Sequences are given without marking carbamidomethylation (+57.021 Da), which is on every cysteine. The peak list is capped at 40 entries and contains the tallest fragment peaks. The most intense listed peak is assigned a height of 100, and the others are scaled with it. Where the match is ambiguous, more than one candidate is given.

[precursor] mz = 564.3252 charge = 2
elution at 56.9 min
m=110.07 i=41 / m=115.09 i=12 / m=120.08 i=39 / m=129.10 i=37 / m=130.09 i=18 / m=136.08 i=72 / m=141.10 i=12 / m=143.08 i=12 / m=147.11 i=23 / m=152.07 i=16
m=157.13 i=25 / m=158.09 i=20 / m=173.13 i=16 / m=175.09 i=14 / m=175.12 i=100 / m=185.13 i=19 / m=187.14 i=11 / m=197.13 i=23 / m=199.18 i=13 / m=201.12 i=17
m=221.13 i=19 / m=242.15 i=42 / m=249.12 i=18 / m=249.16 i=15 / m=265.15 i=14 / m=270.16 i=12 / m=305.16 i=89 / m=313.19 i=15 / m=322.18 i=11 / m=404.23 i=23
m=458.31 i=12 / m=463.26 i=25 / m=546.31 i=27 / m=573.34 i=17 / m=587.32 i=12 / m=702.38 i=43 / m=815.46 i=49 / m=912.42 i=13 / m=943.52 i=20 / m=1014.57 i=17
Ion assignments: y1 175.12 | y7 815.46 | y6 702.38 | a2 157.13 | y8-H2O++ 463.26 | y1-NH3 158.09 | y8 943.52 | b2 185.13 | y5 573.34 | y9 1014.57 | b3 313.19 | y4 458.31
Rank 1: LAQLEDLIGR
Estimated probability: 99%
Close rivals: none
Precursor mass error: +1.1 ppm | Matched intensity: 35% | Bonds covered: 7 of 9 | Observed mass: 1126.636 Da

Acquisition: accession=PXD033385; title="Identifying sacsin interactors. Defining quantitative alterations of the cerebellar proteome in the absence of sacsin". The study covers Homo sapiens and Mus musculus. Sample details: strain: C57BL/6; material: cerebellum; genotype: wild type; extract: whole tissue lysate (8 M urea); method: Orbitrap Exploris 480. Enzyme: trypsin. The data were collected using HCD fragmentation.